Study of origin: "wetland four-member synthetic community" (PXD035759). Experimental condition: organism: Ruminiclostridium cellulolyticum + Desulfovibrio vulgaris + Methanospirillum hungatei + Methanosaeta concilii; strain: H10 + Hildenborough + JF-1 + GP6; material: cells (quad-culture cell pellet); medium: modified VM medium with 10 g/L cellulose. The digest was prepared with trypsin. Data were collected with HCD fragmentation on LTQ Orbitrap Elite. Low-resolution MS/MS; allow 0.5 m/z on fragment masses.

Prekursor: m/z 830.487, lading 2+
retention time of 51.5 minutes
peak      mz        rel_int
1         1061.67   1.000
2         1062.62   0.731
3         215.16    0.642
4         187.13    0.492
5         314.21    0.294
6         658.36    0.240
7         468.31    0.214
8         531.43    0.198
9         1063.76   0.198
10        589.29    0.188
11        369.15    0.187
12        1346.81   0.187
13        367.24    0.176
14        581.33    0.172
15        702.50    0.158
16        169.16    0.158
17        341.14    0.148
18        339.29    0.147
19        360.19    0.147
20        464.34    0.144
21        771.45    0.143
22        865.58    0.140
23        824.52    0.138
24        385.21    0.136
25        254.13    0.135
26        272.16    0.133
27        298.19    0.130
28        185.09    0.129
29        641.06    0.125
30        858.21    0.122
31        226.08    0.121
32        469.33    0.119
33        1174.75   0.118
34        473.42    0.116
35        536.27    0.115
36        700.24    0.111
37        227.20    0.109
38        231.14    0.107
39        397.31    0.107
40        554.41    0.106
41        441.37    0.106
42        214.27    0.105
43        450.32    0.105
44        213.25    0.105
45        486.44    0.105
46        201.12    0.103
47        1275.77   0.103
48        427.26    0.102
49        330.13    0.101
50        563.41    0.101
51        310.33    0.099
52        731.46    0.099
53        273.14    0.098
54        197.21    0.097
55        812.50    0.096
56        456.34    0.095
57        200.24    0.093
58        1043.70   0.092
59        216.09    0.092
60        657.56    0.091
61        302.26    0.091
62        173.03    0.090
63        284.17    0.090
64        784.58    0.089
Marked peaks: 589.29 -> y6, 702.50 -> y7 +L, 865.58 -> y8 +Y, 1061.67 -> y10 +PV, 531.43 -> y10^2, 1174.75 -> y11 +L, 1275.77 -> y12 +T, 1346.81 -> y13 +A, 215.16 -> b2 +TL, 314.21 -> b3 +V, 385.21 -> b4 +A, 486.44 -> b5 +T, 197.21 -> b2-H2O, 367.24 -> b4-H2O, 468.31 -> b5-H2O, 581.33 -> b6-H2O, 187.13 -> a2, 1043.70 -> a10 or y10-H2O, 1062.62 -> y10 13C
Best match: TLVATLPVYLNALSGK, 0.99
Modified residues: none; Intensity explained: 49%; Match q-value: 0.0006; Protein match: Protein translocase subunit SecA (secA, B8I1Y5)